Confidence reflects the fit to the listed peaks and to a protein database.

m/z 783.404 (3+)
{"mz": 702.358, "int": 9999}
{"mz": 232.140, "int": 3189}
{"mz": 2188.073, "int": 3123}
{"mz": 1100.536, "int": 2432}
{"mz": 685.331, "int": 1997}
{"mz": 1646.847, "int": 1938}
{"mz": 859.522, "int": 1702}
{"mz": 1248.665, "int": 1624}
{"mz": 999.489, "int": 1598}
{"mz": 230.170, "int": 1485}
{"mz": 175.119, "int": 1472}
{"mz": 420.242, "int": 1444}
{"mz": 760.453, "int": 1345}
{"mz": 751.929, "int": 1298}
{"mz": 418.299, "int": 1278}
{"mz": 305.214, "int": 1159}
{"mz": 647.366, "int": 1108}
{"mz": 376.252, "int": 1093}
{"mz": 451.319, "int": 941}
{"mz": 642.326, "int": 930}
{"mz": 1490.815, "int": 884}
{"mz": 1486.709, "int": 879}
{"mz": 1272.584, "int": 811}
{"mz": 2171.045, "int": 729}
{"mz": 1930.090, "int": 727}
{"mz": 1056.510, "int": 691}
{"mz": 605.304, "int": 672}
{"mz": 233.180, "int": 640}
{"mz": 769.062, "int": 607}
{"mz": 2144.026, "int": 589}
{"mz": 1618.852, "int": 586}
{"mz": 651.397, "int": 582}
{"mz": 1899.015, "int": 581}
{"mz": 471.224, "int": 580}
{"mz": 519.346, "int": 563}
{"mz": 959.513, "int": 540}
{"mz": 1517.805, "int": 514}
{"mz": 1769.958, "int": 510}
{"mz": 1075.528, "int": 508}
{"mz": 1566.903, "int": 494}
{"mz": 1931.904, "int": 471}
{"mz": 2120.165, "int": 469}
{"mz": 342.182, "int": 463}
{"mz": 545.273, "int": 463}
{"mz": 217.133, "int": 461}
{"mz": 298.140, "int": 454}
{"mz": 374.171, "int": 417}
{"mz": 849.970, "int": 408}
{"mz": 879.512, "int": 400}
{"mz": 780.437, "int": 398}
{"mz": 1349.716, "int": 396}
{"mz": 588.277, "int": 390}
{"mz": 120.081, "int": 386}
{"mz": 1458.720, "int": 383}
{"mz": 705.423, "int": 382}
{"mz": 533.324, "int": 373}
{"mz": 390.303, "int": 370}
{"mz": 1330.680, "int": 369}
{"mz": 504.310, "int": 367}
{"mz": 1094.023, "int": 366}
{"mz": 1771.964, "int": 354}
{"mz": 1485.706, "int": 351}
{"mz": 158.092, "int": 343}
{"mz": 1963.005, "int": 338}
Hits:
#1 [+304.2071]-LTWSQRGDTPAEPPFEGR (99%)
PTMs: a TMTpro tag on the N-terminus | Formula: C98[13C]7H159N27[15N]2O32 | Share of listed intensity explained: 54% | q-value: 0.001 | Taxon: Mus musculus | Measured neutral mass: 2347.190 Da | Residues whose order the peaks leave open: S4-R6, G7-D8, P10-A11, P14-E16
Annotated peaks: 175.119: y1, 232.140: y2, 605.304: y5, 702.358: y6, 999.489: y9, 1100.536: y10, 1272.584: y12, 418.299: b1, 519.346: b2, 705.423: b3, 1248.665: b8, 1349.716: b9, 1517.805: b11, 1646.847: b12, 158.092: y1-NH3, 588.277: y5-NH3, 685.331: y6-NH3, 390.303: a1, 1618.852: a12, 298.140: int. PAE, 342.182: int. PPF, 374.171: int. PFE, 471.224: int. EPPF, 120.081: imm F, 305.214: whole tag

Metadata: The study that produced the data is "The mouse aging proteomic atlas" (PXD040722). The material is from Mus musculus. Experimental condition: strain: C57BL/6J; genotype: wild type; mixed in run: ages 6, 15, 24 and 30 months. Cleavage enzyme: trypsin. Spectra were acquired on Orbitrap Fusion Lumos.